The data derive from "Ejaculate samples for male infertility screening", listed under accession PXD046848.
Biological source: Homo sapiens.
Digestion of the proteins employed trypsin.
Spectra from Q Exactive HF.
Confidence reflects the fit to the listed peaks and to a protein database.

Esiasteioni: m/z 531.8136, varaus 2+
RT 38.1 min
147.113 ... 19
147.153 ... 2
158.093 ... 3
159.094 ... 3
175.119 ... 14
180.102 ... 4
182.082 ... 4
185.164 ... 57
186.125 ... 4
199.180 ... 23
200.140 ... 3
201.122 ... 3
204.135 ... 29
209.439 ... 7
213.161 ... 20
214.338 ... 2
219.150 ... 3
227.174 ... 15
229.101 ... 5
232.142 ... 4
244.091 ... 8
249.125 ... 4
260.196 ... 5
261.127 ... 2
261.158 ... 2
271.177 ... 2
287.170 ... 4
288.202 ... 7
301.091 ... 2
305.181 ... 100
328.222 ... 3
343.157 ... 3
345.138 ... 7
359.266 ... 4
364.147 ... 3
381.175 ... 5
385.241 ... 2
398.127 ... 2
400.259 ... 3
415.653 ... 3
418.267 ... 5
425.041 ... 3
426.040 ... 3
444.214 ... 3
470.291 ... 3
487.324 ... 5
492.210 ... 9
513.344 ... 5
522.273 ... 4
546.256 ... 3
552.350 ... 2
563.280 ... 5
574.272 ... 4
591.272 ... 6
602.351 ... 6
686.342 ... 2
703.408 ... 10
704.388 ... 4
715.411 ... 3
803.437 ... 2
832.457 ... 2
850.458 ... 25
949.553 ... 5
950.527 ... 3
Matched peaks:
* 147.113 = y1+
* 185.164 = a2+
* 213.161 = b2+
* 260.196 = y2+
* 359.266 = y3+
* 470.291 = y4-NH3+
* 487.324 = y4+
* 492.210 = int. FTDQ
* 602.351 = y5+
* 686.342 = b6-H2O+
* 703.408 = y6+
* 803.437 = b7+
* 832.457 = y7-H2O+
* 850.458 = y7+
* 949.553 = y8+
Top candidate: IVFTDQVLK (99%)
Modifications: none; Mass error: +0.5 ppm; Bond coverage: 8 of 8; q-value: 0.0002; Organism: Homo sapiens; Residues whose order the peaks leave open: none